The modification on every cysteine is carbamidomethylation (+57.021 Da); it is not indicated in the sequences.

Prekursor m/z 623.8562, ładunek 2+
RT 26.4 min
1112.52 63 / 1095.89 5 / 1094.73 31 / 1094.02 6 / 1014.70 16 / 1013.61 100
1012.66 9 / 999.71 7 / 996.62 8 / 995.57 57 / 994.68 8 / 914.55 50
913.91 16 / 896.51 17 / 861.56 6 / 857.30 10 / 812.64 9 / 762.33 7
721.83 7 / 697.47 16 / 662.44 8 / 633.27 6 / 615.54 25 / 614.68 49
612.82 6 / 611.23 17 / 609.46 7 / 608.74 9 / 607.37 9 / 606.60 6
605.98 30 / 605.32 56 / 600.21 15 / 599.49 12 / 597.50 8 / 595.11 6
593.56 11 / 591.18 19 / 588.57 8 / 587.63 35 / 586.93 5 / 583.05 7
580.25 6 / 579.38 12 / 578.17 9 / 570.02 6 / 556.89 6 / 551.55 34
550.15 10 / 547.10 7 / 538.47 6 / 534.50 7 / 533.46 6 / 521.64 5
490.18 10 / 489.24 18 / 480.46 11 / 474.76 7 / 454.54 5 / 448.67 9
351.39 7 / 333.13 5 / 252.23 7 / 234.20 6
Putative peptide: K[Label:13C(6)]VVGCSCVVVK[Label:13C(6)] [0.99]
Molecular formula: C40[13C]12H95N15O15S2 | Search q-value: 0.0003 | From protein: Small ribosomal subunit protein eS12 (Rps12, P63323) | Protein positions: 102-112 | Taxon: Mus musculus | Measured neutral mass: 1245.698 Da | Residues whose order the peaks leave open: G4-C5, S6-V8
Peak annotations: 252.23 y2, 351.39 y3, 533.46 b5-NH3, 556.89 y10++, 609.46 a6, 614.68 prec-H2O++, 697.47 y6, 896.51 b8, 914.55 y8, 995.57 b9, 1013.61 y9, 1014.70 y9 isotope, 1094.73 b10, 1095.89 b10 isotope, 1112.52 y10

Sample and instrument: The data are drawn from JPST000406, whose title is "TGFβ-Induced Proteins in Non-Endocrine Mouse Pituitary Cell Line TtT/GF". In terms of species, the sample is from Mus musculus. Recorded for this sample: strain: TtT/GF; material: cultured cells; silac mix: vehicle (light) and SB431542 TGFβ receptor I inhibitor (heavy); fraction: fraction 20. The peptides come from proteins digested with trypsin. Mass spectrometer: LTQ Orbitrap. Expect fragment mass errors of up to 0.5 m/z.